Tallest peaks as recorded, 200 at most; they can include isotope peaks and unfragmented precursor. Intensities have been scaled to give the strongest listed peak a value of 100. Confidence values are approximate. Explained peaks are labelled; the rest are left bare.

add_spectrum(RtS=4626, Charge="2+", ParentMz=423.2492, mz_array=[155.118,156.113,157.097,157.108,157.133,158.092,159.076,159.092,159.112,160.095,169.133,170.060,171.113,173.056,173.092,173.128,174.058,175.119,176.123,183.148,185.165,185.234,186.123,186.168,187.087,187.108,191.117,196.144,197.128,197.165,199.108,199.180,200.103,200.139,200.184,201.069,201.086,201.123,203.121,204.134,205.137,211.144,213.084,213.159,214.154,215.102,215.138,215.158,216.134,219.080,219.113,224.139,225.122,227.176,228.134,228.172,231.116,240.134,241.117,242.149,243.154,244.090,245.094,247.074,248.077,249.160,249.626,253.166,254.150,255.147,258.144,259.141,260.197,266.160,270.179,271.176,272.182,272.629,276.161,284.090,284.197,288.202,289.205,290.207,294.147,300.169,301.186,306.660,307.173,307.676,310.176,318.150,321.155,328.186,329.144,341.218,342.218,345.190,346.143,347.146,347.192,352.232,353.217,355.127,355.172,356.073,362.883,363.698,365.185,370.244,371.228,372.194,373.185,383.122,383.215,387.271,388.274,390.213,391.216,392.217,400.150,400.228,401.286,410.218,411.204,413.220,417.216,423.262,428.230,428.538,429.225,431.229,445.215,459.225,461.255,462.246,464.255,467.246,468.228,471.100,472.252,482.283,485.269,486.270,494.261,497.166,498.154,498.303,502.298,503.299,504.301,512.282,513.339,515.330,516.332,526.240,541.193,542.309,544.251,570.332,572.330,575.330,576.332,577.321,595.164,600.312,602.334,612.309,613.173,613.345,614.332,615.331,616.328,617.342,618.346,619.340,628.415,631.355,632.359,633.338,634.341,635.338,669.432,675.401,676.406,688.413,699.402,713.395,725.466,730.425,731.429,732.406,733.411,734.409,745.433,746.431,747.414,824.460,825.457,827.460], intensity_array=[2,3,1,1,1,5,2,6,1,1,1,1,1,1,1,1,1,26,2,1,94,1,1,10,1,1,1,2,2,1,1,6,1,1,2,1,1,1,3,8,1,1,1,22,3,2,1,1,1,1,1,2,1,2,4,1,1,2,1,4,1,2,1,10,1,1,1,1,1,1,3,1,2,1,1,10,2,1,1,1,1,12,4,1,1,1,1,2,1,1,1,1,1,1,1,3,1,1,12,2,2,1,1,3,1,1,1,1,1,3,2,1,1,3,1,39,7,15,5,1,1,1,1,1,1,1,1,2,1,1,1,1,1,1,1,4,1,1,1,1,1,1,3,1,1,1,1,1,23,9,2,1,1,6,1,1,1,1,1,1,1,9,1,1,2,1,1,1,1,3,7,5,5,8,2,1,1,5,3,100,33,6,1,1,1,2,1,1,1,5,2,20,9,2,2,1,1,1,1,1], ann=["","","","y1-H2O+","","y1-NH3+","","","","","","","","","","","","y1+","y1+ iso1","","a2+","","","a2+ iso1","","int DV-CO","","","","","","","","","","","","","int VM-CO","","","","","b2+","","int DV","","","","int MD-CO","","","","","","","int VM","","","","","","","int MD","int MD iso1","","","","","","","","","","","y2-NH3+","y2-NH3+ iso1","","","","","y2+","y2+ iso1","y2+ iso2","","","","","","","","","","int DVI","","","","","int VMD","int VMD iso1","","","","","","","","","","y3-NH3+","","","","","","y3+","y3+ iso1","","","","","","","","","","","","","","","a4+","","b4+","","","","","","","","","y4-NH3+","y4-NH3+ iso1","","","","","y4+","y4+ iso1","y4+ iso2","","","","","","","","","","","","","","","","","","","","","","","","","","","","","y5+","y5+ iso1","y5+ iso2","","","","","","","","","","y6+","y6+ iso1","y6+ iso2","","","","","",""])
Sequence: LVMDVIR
Chance of being right: 0.99
PTMs: none
Formula: C37H68N10O10S
Calculated monoisotopic mass: 844.4841 Da
Error: -0.3 ppm
Matched intensity: 66%
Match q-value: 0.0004
Protein: Glucose-6-phosphate 1-dehydrogenase (zwf-2, Q5LP19)
Location: 415-421
Organism: Ruegeria pomeroyi
Measured neutral mass: 844.484 Da
Order not fixed by the main ion series: none

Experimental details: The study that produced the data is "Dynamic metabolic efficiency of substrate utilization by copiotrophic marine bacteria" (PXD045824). Organisms in this study: Alteromonas macleodii and Ruegeria pomeroyi DSS-3. Experimental condition: strain: DSS-3; material: cells; medium: acetate. The proteins had been digested by trypsin. Acquisition was done on Orbitrap Fusion.